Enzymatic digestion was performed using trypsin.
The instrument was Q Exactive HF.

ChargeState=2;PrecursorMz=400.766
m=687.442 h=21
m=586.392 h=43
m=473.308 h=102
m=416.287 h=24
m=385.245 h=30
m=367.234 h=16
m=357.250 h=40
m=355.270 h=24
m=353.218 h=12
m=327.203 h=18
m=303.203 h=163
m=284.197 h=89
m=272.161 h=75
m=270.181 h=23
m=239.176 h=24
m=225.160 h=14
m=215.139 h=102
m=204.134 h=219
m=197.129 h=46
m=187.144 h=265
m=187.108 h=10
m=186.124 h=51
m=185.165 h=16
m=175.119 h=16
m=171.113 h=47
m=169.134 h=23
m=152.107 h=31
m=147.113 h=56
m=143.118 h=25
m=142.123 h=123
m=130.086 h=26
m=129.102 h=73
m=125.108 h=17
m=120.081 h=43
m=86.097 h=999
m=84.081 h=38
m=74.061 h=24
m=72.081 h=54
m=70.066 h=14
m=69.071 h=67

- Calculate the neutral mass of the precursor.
  The calculation (m/z − 1.00728) × 2 returns 799.517 Da.

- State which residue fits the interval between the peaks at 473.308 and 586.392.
  Measured gap 113.084 versus residue mass 113.084: a match to leucine or isoleucine (L/I).

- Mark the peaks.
  72.081	imm(V)
74.061	imm(T)
84.081	imm(K-NH3)
86.097	imm(L/I)
129.102	y1-H2O
130.086	y1-NH3
143.118	IG-CO internal
147.113	y1
171.113	IG internal
186.124	y2-H2O
187.108	y2-NH3
187.144	a2
197.129	b2-H2O
204.134	y2
215.139	b2
270.181	GLV internal
272.161	TIG internal
284.197	IGL internal
303.203	y3
327.203	GLVG internal
357.250	a4
367.234	b4-H2O
385.245	b4
416.287	y4
473.308	y5
586.392	y6
687.442	y7

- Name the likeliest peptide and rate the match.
  ITIGLVGK
Certainty: 99%

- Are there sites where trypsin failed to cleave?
  Missed sites: 0.

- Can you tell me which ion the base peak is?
  Ion: imm(L/I). m/z: 86.097. Corresponds to the immonium ion of leucine or isoleucine.